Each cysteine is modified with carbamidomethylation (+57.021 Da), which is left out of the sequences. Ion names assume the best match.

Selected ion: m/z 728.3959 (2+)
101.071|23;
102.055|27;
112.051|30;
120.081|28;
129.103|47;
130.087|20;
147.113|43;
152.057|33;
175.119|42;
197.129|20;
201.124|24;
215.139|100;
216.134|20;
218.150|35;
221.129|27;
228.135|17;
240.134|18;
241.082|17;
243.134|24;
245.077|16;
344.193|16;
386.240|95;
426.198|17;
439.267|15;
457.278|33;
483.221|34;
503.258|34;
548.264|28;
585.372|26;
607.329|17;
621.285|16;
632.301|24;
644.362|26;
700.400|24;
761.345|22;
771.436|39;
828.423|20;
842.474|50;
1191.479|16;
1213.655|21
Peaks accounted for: 147.113: y1, 218.150: y2, 386.240: y4, 457.278: y5, 585.372: y6, 700.400: y7, 771.436: y8, 842.474: y9, 1213.655: y14, 607.329: y14 2+, 243.134: b2, 129.103: y1-H2O, 130.087: y1-NH3, 201.124: y2-NH3, 426.198: b5-H2O, 483.221: b6-H2O, 102.055: a1, 215.139: a2, 228.135: int GGL, 240.134: int APA
Sequences that fit:
1) ELSGGGLAADKAPAAK (99%)
Modifications: none | Chemical formula: C62H106N18O22 | Mass error: +3.0 ppm | Share of listed intensity explained: 60% | Cleavages seen: 9 of 15 | Neutral mass: 1454.777 Da | Residues the ladder does not order: E1-L2, S3-L7, P13-A14

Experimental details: Conditions of this sample: organism: Montipora capitata; material: coral tissue and skeletal matrix. Digestion of the proteins employed trypsin. Spectra were recorded on Q Exactive using HCD fragmentation.